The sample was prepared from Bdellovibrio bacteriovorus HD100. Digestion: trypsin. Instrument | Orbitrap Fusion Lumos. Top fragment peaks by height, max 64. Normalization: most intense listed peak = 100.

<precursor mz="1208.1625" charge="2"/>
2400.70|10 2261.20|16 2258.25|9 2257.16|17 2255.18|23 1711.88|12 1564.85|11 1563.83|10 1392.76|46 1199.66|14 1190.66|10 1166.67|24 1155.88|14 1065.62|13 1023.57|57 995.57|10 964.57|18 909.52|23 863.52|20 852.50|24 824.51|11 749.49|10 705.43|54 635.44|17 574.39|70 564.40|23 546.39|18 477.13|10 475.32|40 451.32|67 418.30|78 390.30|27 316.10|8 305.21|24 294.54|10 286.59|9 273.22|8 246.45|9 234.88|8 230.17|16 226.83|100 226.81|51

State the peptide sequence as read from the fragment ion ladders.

Neutral precursor mass: 2414.310 Da, from m/z 1208.1625 at charge 2+.

y ladder, read from the C-terminal end, beginning with water plus a proton (19.018):
y1 451.32: +432.30 = K(+304.21)
y2 564.40: +113.08 = L/I
y3 635.44: +71.04 = A
y4 749.49: +114.05 = N
y(n) 863.52: +114.03 = a mass that would fit N, or G + G
y(n) 964.57: +101.05 = T
y(n) 1065.62: +101.05 = T
y(n) 1166.67: +101.05 = T
y(n) 1392.76: +226.09 = maybe E + P; order not shown
y(n) 1563.83: +171.07 = maybe G + N; order not shown
Between the last y ion and the whole peptide (MH+): 851.49 = an unassigned stretch

From the N-terminus, the b series, with one proton (1.007) as its origin:
b1 418.30: +417.29 = L/I with the terminal +304.21
b2 475.32: +57.02 = G
b3 574.39: +99.07 = V
b4 705.43: +131.04 = M
b5 852.50: +147.07 = F
b6 909.52: +57.02 = G
b7 1023.57: +114.05 = N

Partial sequence: [TMTpro]-LGVMFGN[226.09 Da]TTT[114.03 Da]NALK[TMTpro]. Read L as L or I.

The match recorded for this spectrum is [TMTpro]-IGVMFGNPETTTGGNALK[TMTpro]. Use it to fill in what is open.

Gap 226.09 -> PE (226.095)
Gap 114.03 -> GG (114.043)
Whole peptide: calculated 2414.312 Da, measured 2414.310.

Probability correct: 99%
Fragment assignments: 305.21 = cleaved tag; 390.30 = a1; 418.30 = b1; 451.32 = y1; 475.32 = b2; 546.39 = a3; 564.40 = y2; 574.39 = b3; 635.44 = y3; 705.43 = b4; 749.49 = y4; 824.51 = a5; 852.50 = b5; 863.52 = y6; 909.52 = b6; 964.57 = y7; 995.57 = a7; 1023.57 = b7; 1065.62 = y8; 1166.67 = y9; 1199.66 = prec-NH3++; 1392.76 = y11; 1563.83 = y13